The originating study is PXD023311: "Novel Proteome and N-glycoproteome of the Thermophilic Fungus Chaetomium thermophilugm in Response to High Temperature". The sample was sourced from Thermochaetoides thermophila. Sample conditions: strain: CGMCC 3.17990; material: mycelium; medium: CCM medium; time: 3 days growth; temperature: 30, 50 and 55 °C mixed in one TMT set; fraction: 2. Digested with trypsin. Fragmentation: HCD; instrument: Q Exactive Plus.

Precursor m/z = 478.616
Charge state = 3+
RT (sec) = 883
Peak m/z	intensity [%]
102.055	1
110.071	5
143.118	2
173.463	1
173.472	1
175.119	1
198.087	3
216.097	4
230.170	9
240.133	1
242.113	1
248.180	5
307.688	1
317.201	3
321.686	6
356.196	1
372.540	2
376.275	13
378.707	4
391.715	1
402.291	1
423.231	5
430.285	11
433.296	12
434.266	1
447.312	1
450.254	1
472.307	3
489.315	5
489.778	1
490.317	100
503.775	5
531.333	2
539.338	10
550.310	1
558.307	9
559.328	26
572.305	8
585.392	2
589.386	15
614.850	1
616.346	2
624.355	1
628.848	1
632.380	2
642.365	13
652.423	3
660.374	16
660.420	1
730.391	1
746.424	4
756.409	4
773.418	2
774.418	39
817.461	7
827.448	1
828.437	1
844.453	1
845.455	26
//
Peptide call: (+229.16)-SLETNAVGGK(+229.16)
Estimated confidence: 99%
Modified residues: a TMT 6/10/11-plex tag on the N-terminus and a TMT 6/10/11-plex tag on K10
Calculated monoisotopic mass: 1432.8291 Da
Taxon: Chaetomium thermophilum
Precursor neutral mass: 1432.826 Da
Residues whose order the peaks leave open: none
Fragment annotation:
* 102.055 = imm(E)
* 198.087 = internal-TN-H2O
* 216.097 = internal-TN
* 230.170 = whole tag
* 317.201 = b1
* 376.275 = y1
* 402.291 = a2
* 430.285 = b2
* 433.296 = y2
* 472.307 = y3-H2O
* 490.317 = y3
* 531.333 = a3
* 559.328 = b3
* 589.386 = y4
* 632.380 = a4
* 642.365 = b4-H2O
* 660.374 = b4
* 660.420 = y5
* 746.424 = a5
* 756.409 = b5-H2O
* 774.418 = b5
* 817.461 = a6
* 827.448 = b6-H2O
* 845.455 = b6